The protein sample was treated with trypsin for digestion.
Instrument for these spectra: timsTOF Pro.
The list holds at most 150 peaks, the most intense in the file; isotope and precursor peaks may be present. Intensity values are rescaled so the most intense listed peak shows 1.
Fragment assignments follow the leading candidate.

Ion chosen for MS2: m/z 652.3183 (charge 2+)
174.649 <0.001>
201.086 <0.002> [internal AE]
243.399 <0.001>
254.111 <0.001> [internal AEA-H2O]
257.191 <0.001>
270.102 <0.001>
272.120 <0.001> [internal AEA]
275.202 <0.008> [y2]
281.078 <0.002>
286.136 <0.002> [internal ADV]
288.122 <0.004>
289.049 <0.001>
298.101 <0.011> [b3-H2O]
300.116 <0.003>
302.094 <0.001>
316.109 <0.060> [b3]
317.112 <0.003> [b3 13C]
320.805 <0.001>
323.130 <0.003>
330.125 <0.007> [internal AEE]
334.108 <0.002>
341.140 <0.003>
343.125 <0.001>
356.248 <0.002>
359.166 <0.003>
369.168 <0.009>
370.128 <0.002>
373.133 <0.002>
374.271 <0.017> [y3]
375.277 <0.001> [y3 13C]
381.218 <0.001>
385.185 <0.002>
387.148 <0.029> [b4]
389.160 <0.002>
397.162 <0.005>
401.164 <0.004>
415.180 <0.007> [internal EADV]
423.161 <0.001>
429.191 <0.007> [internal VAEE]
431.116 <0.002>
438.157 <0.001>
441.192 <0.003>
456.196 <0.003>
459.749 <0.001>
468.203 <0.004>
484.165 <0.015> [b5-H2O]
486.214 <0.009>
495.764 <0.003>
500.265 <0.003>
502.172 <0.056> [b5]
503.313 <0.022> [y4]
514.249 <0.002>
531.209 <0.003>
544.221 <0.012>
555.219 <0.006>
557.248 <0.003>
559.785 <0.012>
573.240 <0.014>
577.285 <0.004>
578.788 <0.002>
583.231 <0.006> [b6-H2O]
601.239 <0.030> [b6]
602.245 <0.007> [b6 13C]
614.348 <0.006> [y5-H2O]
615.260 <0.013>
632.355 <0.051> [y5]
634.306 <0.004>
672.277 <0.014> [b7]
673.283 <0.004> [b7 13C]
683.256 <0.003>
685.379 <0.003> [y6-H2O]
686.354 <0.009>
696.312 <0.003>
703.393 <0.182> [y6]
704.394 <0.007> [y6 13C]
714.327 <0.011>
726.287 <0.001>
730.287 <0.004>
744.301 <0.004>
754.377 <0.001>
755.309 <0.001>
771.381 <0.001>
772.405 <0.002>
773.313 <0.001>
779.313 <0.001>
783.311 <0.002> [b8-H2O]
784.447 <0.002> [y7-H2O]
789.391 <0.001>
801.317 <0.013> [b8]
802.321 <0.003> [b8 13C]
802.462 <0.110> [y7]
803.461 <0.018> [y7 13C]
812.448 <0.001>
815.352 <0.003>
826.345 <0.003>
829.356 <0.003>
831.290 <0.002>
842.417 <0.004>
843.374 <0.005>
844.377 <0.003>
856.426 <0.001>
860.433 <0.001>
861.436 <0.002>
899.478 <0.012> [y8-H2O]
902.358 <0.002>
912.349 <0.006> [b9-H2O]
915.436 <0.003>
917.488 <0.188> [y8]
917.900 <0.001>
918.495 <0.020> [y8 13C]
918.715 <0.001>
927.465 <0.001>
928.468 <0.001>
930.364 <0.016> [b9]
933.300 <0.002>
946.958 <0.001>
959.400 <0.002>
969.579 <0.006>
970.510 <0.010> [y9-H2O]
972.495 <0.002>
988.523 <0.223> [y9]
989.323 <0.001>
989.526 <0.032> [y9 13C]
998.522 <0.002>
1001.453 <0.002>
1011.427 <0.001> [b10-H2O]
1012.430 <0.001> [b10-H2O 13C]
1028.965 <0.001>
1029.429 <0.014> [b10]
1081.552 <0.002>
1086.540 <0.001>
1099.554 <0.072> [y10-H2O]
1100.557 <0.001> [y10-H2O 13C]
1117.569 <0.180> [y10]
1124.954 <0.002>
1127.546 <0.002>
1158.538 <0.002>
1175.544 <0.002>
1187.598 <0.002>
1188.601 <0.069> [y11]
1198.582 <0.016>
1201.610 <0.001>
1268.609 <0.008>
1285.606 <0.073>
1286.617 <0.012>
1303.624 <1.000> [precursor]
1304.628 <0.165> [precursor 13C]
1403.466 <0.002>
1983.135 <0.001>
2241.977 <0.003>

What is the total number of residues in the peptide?
Residue count: 12.

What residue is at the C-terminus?
K, lysine.

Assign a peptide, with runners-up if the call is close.
1. DAEADVAEEVKK (confidence 99%)

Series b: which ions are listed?
b3, b4, b5, b6, b7, b8, b9 and b10.

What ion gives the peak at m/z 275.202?
Peak at m/z 275.202, assigned y2: the last 2 residues (KK), charge 1+.